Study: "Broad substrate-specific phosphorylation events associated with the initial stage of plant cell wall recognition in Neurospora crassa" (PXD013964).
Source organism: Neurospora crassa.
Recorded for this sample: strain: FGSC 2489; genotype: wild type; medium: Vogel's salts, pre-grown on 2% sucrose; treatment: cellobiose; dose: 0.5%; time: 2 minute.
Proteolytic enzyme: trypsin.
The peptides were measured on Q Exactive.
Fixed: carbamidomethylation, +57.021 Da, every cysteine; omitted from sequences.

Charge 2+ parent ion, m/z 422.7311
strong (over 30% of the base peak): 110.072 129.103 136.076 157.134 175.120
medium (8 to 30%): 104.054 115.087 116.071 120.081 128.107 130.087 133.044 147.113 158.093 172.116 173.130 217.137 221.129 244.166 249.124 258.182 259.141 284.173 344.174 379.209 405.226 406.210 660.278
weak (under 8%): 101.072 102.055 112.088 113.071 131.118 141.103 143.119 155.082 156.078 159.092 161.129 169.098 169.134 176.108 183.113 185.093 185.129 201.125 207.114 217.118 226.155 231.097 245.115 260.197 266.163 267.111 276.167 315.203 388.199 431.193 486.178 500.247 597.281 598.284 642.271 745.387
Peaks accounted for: 147.11 is y1; 244.17 is y2; 315.20 is y3; 745.39 is y6; 201.13 is b2; 129.10 is y1-H2O; 130.09 is y1-NH3; 226.16 is y2-H2O; 183.11 is b2-H2O; 173.13 is a2; 159.09 is imm(W)
Putative peptide: VTE(+14.02)WAPK [0.40]
Precursor neutral mass: 843.448 Da